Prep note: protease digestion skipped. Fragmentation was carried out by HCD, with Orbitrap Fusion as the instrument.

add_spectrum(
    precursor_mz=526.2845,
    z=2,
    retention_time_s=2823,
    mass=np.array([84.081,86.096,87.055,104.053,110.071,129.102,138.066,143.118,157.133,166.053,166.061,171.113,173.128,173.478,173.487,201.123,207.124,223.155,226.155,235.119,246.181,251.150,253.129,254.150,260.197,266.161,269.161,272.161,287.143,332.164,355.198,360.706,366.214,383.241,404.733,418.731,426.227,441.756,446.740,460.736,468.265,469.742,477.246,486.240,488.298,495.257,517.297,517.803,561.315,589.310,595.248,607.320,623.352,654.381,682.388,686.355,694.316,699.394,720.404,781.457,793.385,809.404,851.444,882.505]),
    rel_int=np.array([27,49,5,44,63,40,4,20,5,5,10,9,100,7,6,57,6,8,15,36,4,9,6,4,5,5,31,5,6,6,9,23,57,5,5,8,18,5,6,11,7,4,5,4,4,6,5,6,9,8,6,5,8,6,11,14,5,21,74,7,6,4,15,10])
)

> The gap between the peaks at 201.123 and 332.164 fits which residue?
The difference is 131.041, which corresponds to methionine (M), residue mass 131.040.

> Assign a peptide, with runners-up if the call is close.
SLMPKEPHI, secure, 99%

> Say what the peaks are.
173.128: a2
720.404: y6
110.071: imm(H)
366.214: y3
201.123: b2
86.096: imm(L/I)
104.053: imm(M)
235.119: int PH
269.161: y2
84.081: imm(K-NH3)
360.706: y6(2+)
426.227: y7(2+)
851.444: y7
226.155: int PK
686.355: b6
460.736: b8(2+)
251.150: y2-H2O
355.198: int PKE
589.310: int PKEPH
623.352: y5
495.257: y4
207.124: int PH-CO
332.164: b3
477.246: y4-H2O
486.240: int MPKE

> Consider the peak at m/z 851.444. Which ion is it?
m/z 851.444 is assigned as y7, that is, the last 7 residues (MPKEPHI), charge 1+.

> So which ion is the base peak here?
The m/z 173.128 peak is a2, meaning the first 2 residues (SL), charge 1+, minus CO.

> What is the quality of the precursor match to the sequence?
Referenced to the computed m/z of 526.2839, the error is +1.2 ppm.